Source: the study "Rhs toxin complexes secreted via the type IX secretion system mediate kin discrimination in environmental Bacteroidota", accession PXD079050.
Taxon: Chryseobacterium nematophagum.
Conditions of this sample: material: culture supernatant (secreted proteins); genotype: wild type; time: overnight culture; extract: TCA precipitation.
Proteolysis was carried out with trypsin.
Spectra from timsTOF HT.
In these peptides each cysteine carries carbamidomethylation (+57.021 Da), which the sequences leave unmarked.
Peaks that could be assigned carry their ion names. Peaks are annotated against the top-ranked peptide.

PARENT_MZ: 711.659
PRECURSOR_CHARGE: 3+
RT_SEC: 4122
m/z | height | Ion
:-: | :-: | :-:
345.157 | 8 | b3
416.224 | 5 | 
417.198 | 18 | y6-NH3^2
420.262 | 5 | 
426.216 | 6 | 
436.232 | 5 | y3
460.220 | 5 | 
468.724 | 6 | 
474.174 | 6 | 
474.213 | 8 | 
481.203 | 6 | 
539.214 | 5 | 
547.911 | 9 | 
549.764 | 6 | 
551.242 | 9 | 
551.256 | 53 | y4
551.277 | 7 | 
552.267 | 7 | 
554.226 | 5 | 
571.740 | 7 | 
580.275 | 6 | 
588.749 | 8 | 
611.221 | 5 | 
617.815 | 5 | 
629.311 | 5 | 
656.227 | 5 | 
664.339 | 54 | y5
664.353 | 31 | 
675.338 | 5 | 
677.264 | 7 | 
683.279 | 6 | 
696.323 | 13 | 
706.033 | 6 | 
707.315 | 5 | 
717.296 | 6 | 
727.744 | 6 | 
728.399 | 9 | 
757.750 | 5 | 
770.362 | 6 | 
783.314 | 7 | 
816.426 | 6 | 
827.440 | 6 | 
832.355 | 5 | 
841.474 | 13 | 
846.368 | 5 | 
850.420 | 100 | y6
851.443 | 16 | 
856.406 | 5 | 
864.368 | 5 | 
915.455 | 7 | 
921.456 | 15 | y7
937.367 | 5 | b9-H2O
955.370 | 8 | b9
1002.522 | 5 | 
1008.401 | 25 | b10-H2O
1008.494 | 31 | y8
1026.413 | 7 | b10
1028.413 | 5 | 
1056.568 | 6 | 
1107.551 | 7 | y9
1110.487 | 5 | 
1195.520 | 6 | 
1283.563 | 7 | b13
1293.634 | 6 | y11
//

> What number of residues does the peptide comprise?
19 amino acid residues.

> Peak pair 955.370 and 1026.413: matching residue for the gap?
Measured gap 71.043 versus residue mass 71.037: a match to alanine (A).

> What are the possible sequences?
* GWTGSTYSDAVSAWIDFNR (99%)

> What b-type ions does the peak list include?
b3, b9, b10 and b13.

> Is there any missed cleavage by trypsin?
It has none.